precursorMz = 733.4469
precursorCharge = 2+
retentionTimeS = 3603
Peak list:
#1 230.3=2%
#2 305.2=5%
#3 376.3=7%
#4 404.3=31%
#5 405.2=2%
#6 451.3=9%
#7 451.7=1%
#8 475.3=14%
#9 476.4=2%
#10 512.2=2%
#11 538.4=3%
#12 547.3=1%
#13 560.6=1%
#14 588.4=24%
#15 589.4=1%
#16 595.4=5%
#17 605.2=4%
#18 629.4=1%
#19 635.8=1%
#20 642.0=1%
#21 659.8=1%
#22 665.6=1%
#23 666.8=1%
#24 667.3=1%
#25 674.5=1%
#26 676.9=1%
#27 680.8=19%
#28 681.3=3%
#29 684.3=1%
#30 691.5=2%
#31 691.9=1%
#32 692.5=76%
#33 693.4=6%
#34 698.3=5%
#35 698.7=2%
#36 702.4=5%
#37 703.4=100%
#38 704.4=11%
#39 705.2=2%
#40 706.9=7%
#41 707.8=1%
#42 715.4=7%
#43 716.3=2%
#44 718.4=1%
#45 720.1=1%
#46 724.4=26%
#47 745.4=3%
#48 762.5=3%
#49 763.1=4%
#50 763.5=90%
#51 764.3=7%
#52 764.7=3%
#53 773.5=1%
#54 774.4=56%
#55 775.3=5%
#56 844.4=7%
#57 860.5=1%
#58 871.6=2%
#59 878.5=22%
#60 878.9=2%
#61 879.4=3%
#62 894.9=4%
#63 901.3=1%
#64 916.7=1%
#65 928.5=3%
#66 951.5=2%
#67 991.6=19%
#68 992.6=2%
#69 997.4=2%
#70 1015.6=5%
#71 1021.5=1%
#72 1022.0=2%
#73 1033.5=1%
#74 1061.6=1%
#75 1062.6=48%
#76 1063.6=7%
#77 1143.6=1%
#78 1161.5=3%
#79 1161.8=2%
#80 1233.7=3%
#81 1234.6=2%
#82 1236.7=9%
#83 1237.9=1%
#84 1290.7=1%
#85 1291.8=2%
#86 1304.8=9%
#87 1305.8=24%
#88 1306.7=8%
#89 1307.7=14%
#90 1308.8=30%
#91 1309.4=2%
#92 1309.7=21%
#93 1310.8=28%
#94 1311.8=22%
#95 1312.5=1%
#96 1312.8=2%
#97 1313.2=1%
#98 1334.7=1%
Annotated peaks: 451.3 y1 +K(+304.21), 538.4 y2 +S, 595.4 y3 +G, 692.5 y4 +P, 763.5 y5 +A, 878.5 y6 +D, 991.6 y7 +L, 1062.6 y8 +A, 404.3 b1 +(+304.21)-V, 475.3 b2 +A, 588.4 b3 +L, 703.4 b4 +D, 774.4 b5 +A, 928.5 b7 +PG, 1015.6 b8 +S, 745.4 y5-H2O, 376.3 a1, 724.4 parent-H2O++, 405.2 b1 iso1, 476.4 b2 iso1, 589.4 b3 iso1, 693.4 y4 iso1, 704.4 b4 iso1, 764.3 y5 iso1, 775.3 b5 iso1, 992.6 y7 iso1, 1063.6 y8 iso1
Peptide call: (+304.21)-VALDAPGSK(+304.21) [secure]
PTMs: a TMTpro tag on the N-terminus and a TMTpro tag on K9; Molecular formula: C53[13C]14H114N12[15N]4O19; Monoisotopic mass: 1464.8797 Da; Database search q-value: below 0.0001; Source protein: Enoyl-CoA hydratase [isoleucine degradation] (KY5_7098, A0A291QKS7); Residues whose order the peaks leave open: none

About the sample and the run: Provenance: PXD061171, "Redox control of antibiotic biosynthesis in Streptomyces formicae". The sample was sourced from Streptomyces formicae. Recorded for this sample: material: whole-cell biomass; medium: SFM agar; time: 5 days growth. Cleaved with trypsin. Instrument and fragmentation method: Orbitrap Eclipse, CID. Low-resolution MS/MS; allow 0.5 m/z on fragment masses.